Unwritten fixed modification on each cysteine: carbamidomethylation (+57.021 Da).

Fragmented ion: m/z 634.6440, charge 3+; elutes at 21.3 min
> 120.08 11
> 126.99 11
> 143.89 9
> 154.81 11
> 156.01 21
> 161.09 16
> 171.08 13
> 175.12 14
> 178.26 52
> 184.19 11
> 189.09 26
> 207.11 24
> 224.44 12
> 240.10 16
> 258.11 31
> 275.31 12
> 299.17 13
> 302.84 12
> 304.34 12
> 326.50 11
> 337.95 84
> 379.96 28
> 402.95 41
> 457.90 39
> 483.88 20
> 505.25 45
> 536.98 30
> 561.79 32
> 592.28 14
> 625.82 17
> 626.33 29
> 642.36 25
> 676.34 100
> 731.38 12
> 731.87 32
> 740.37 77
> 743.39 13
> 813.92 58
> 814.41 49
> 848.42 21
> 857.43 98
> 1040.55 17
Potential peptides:
* STSFQTQLGPSGHDAGRR (90%)
PTMs: none; Monoisotopic mass: 1900.9140 Da; Error: -2.0 ppm; Explained intensity: 51%; Backbone bonds with an ion: 8 of 17; Protein match: BTB/POZ domain-containing protein 17 (Btbd17, Q9DB72); Protein positions: 336-353; Taxon: Mus musculus; Order taken from the database: S1-T2, G9-R17
Annotation: [(120.08, "Imm-F"), (161.09, "a2"), (171.08, "b2-H2O"), (175.12, "y1"), (189.09, "b2"), (258.11, "b3-H2O"), (299.17, "int(QLG)"), (505.25, "y10++"), (561.79, "y11++"), (625.82, "y12++"), (676.34, "y13++"), (731.38, "y14-H2O++"), (731.87, "y14-NH3++"), (740.37, "y14++"), (813.92, "y15++"), (848.42, "y16-H2O++"), (857.43, "y16++")]

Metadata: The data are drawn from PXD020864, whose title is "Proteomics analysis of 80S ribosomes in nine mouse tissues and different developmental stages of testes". Source species: Mus musculus. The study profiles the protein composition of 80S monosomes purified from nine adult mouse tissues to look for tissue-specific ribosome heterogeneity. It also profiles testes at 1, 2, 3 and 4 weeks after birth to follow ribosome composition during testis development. Protease used: trypsin. Acquisition details: instrument Orbitrap Fusion Lumos, fragmentation HCD.